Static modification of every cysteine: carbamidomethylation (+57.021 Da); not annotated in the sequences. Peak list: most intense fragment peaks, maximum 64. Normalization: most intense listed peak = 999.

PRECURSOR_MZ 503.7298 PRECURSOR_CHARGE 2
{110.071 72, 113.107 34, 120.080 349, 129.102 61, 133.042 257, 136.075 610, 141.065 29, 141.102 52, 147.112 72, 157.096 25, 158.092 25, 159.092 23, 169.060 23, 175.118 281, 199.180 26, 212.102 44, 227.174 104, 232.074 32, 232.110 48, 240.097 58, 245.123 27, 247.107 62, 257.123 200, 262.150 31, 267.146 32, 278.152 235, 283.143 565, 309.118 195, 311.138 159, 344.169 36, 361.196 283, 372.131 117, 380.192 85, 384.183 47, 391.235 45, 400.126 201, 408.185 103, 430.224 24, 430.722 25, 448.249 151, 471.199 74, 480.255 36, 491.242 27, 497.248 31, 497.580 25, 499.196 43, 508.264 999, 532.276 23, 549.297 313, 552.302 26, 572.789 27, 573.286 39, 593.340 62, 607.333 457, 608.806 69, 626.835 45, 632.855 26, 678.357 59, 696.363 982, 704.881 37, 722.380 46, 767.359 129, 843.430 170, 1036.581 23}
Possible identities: {"(pyro)-EGACVFWR": "75%"}
Fragment ions: 175.118 = y(1); 361.196 = y(2); 508.264 = y(3); 607.333 = y(4); 767.359 = y(5); 384.183 = y(5) 2+; 169.060 = b(2); 240.097 = b(3); 400.126 = b(4); 499.196 = b(5); 158.092 = y(1)-NH3; 344.169 = y(2)-NH3; 491.242 = y(3)-NH3; 141.065 = a(2); 212.102 = a(3); 372.131 = a(4); 471.199 = a(5); 120.080 = immonium F; 133.042 = immonium C(cam); 159.092 = immonium W

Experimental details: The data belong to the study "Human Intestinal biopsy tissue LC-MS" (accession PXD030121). Organism(s): Homo sapiens. Proteomic analysis of colon biopsy tissue from ulcerative colitis patients, comparing responders and non-responders to infliximab, and severe versus mild disease without infliximab history. The aim is to identify candidate drug targets and predictors of non-response to infliximab. Protease for the digest: trypsin. Instrument: Orbitrap Exploris 480, HCD.